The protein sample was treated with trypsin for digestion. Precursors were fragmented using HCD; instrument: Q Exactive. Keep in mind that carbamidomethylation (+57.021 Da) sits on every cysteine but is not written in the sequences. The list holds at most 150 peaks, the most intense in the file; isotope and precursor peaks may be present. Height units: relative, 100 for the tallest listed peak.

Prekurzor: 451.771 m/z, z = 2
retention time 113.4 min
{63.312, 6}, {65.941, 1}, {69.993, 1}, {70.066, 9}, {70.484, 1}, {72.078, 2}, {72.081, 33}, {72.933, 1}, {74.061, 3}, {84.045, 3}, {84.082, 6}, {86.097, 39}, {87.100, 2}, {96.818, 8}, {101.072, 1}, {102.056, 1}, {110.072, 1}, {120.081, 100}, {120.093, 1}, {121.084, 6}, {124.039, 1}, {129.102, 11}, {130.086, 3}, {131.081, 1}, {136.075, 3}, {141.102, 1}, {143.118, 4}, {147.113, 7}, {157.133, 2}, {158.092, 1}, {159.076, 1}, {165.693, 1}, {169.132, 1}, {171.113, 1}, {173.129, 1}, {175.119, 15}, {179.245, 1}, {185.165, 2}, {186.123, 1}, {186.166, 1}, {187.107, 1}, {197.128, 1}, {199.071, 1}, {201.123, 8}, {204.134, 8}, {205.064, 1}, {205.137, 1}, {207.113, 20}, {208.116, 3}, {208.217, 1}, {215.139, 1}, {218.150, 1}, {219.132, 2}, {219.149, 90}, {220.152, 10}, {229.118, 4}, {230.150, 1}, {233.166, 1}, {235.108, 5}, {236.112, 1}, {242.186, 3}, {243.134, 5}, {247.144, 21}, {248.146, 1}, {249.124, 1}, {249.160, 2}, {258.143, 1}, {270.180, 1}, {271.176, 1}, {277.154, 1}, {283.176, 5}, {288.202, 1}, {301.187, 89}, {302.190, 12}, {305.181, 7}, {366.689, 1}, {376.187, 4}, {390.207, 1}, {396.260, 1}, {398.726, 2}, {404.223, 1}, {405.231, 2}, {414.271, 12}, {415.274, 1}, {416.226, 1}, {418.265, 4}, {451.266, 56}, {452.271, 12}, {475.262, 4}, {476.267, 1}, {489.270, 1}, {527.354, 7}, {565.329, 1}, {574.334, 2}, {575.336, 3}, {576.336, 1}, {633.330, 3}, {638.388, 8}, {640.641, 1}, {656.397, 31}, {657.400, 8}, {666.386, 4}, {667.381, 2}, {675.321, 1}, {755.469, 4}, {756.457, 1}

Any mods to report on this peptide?
None to report.

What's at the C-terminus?
K, lysine.

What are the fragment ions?
immonium F at 120.08 | a2 at 219.15 | y3 at 301.19 | immonium L/I at 86.10 | immonium V at 72.08 | y6 at 656.40 | b2 at 247.14 | y4 at 414.27 | y3 13C at 302.19 | y1-H2O at 129.10 | a2 13C at 220.15 | immonium P at 70.07 | y2 at 204.13 | VE-CO internal at 201.12 | y6 13C at 657.40 | y6-H2O at 638.39 | y1 at 147.11 | y5 at 527.35 | immonium F 13C at 121.08 | immonium K-NH3 at 84.08 | y3-H2O at 283.18 | EI internal at 243.13 | VE internal at 229.12 | y7 at 755.47 | b3 at 376.19 | y1-NH3 at 130.09 | immonium E-H2O at 84.05 | immonium L/I 13C at 87.10 | b4 at 489.27 | b2 13C at 248.15 | EI-CO internal at 215.14 | y4 13C at 415.27 | y2-H2O at 186.12 | immonium E at 102.06 | y2-NH3 at 187.11 | y2 13C at 205.14 | y4-H2O at 396.26

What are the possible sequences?
FVEILPGK (firm, 99%)

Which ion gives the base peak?
Assignment for m/z 120.081: immonium F, i.e. the immonium ion of phenylalanine.

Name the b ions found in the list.
b2, b3 and b4.

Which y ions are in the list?
y1, y2, y3, y4, y5, y6 and y7.